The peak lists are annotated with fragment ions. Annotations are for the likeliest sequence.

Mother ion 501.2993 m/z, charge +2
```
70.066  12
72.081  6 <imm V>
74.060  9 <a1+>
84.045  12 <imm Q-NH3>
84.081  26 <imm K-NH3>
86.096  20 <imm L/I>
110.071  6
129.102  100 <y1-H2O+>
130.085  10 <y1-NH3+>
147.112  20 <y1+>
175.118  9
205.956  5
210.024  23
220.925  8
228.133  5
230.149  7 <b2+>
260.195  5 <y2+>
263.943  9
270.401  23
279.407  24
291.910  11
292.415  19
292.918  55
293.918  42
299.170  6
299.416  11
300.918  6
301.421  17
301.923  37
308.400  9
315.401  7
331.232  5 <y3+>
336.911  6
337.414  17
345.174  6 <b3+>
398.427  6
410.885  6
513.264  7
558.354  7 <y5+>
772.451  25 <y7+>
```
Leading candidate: TKDVVQALK
Confidence in the match: 99%
Mods: none
Elemental formula: C44H80N12O14
Calculated monoisotopic mass: 1000.5917 Da
Precursor error: -7.6 ppm
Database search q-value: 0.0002
Protein's organism: Nitrospira moscoviensis
Neutral mass: 1000.584 Da
Order not fixed by the main ion series: T1-K2, V5-Q6

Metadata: The origin of the sample is Nitrospira moscoviensis. Experimental condition: run type: fraction series; strain: M-1; genome: NZ_CP011801.1; material: cells; medium: NOB mineral salts medium with nitrite; setting: membrane bioreactor, steady state; extract: soluble protein fraction, high pH reversed-phase fractionated; fraction: high pH fraction 2. The protease here was trypsin. The experiment used Q Exactive as its mass spectrometer.